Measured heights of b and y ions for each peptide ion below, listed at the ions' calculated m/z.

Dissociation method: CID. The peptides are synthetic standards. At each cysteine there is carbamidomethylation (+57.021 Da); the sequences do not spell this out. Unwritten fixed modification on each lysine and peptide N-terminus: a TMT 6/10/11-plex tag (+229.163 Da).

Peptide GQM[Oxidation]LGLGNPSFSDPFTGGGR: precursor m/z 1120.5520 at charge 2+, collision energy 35
675.370 (4) [b4+], 691.352 (100) [y7+], 845.475 (4) [b6+], 1016.540 (11) [b8+], 1224.564 (11) [y12+], 1395.629 (6) [y14+], 1549.752 (51) [b13+], 1565.734 (6) [y16+]

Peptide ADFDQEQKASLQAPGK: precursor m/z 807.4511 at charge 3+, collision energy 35
301.207 (4) [b1+], 376.276 (15) [y1+], 416.234 (23) [b2+], 433.297 (4) [y2+], 530.350 (79) [y3+], 563.303 (5) [b3+], 601.387 (39) [y4+], 678.330 (51) [b4+]
679.432 (24) [y9++], 710.877 (31) [b8++], 729.446 (19) [y5+], 743.461 (26) [y10++], 746.396 (38) [b9++], 789.912 (26) [b10++], 842.530 (10) [y6+], 846.454 (29) [b11++]
872.012 (68) [y12++], 910.483 (86) [b12++], 929.562 (22) [y7+], 935.431 (10) [b6+], 946.002 (100) [b13++], 994.528 (4) [b14++], 1000.599 (9) [y8+], 1003.060 (41) [y14++]
1023.039 (3) [b15++], 1060.573 (10) [y15++], 1063.489 (5) [b7+], 1357.857 (1) [y9+], 1819.959 (2) [b12+], 1890.996 (2) [b13+]

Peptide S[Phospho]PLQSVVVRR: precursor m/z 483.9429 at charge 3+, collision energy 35
175.119 (9) [y1+], 265.182 (2) [y4++], 314.716 (5) [y5++], 331.220 (1) [y2+], 358.232 (10) [y6++], 397.169 (27) [b1+], 422.262 (9) [y7++], 430.288 (9) [y3+]
478.804 (21) [y8++], 494.221 (1) [b2+], 527.330 (100) [y9++], 529.357 (11) [y4+], 607.305 (13) [b3+], 628.425 (3) [y5+], 638.355 (21) [b9++], 715.457 (5) [y6+]
735.364 (5) [b4+], 822.396 (1) [b5+]

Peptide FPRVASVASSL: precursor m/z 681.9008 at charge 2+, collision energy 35
219.134 (7) [y2+], 306.166 (3) [y3+], 377.203 (36) [y4+], 400.753 (6) [b5++], 444.269 (11) [b6++], 445.259 (3) [y9++], 474.291 (1) [b2+], 476.271 (13) [y5+]
493.785 (31) [y10++], 529.321 (64) [b8++], 563.304 (1) [y6+], 572.837 (97) [b9++], 616.353 (84) [b10++], 630.393 (7) [b3+], 634.341 (1) [y7+], 729.461 (4) [b4+]
800.498 (8) [b5+], 887.530 (7) [b6+], 889.510 (2) [y9+], 986.563 (100) [y10+], 1057.636 (31) [b8+], 1144.668 (16) [b9+], 1231.700 (3) [b10+]

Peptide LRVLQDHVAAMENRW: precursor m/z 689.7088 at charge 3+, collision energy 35
250.181 (1) [b2++], 343.254 (1) [b1+], 420.287 (6) [b5++], 475.241 (13) [y3+], 477.800 (100) [b6++], 546.330 (40) [b7++], 557.267 (4) [y9++], 595.864 (23) [b8++]
598.424 (2) [b3+], 604.284 (6) [y4+], 614.780 (2) [y10++], 631.383 (31) [b9++], 666.901 (21) [b10++], 678.809 (5) [y11++], 711.508 (1) [b4+], 732.421 (5) [b11++]
735.324 (10) [y5+], 796.943 (26) [b12++], 806.361 (17) [y6+], 839.566 (5) [b5+], 853.964 (4) [b13++], 862.936 (4) [y14++], 877.398 (46) [y7+], 932.015 (1) [b14++]
954.593 (11) [b6+], 976.467 (12) [y8+], 1091.652 (1) [b7+], 1113.526 (33) [y9+]

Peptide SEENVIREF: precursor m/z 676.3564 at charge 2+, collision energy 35
317.202 (10) [b1+], 446.245 (25) [b2+], 451.230 (12) [y3+], 529.296 (94) [b7++], 564.314 (14) [y4+], 575.287 (35) [b3+], 593.817 (100) [b8++], 663.382 (4) [y5+]
689.330 (37) [b4+], 777.425 (43) [y6+], 788.399 (73) [b5+], 901.483 (53) [b6+], 906.468 (31) [y7+], 1035.510 (16) [y8+]

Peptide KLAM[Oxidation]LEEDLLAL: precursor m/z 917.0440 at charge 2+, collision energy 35
580.859 (5) [b6++], 587.428 (2) [b1+], 645.381 (6) [b7++], 700.512 (1) [b2+], 702.894 (70) [b8++], 759.436 (97) [b9++], 771.549 (2) [b3+], 802.419 (8) [y7+]
815.978 (100) [b10++], 851.497 (82) [b11++], 1031.669 (1) [b5+], 1160.711 (2) [b6+], 1289.754 (1) [b7+], 1404.781 (1) [b8+], 1517.865 (1) [b9+]